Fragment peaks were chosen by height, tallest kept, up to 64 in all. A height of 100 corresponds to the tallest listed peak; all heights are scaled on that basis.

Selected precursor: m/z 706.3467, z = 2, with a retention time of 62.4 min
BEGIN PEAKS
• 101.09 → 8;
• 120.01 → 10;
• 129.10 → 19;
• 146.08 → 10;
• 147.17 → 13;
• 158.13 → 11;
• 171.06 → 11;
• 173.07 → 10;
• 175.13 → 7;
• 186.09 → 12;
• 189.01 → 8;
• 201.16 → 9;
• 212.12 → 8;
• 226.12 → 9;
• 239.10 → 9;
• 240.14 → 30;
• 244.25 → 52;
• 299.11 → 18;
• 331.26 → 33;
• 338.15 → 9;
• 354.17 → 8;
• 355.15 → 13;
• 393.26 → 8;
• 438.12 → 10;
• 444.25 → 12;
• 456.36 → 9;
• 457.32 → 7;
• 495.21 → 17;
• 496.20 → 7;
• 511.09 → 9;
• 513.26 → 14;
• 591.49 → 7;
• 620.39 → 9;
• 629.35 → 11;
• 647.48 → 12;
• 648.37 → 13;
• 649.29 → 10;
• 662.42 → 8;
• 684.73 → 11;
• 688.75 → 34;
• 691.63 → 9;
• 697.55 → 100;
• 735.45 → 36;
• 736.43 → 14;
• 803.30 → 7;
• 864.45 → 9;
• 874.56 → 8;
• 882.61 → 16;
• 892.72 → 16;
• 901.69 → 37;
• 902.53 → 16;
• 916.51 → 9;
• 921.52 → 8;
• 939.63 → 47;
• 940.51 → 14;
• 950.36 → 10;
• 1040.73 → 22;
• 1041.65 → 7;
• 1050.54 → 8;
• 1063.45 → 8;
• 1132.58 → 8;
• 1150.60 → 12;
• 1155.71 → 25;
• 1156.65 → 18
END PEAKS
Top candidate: QQDTGFSGFLSPK
Conf.: near certain, 99%
Alternative assignments: nothing close
Explained intensity: 62% | Source protein: KH domain protein (TGME49_280370, S8GMW2) | Protein positions: 4-16 | Measured neutral mass: 1410.679 Da | Stretches of unproven order: none
Annotated peaks:
147.17 → y1
244.25 → y2
331.26 → y3
444.25 → y4
591.49 → y5
648.37 → y6
735.45 → y7
882.61 → y8
939.63 → y9
1040.73 → y10
1155.71 → y11
129.10 → y1-H2O
226.12 → y2-H2O
864.45 → y8-H2O
921.52 → y9-H2O
239.10 → b2-H2O
240.14 → b2-NH3
354.17 → b3-H2O
355.15 → b3-NH3
456.36 → b4-NH3
513.26 → b5-NH3
803.30 → b8-H2O
950.36 → b9-H2O
1063.45 → b10-H2O
1150.60 → b11-H2O
101.09 → a1
697.55 → prec-H2O++
120.01 → imm. F
736.43 → y7 isotope
940.51 → y9 isotope
1041.65 → y10 isotope
1156.65 → y11 isotope

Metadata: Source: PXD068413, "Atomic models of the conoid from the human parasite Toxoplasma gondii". Material from Toxoplasma gondii was analysed. Cleaved with trypsin. Data acquired on Orbitrap Eclipse. Fragment m/z values are accurate only to about 0.5.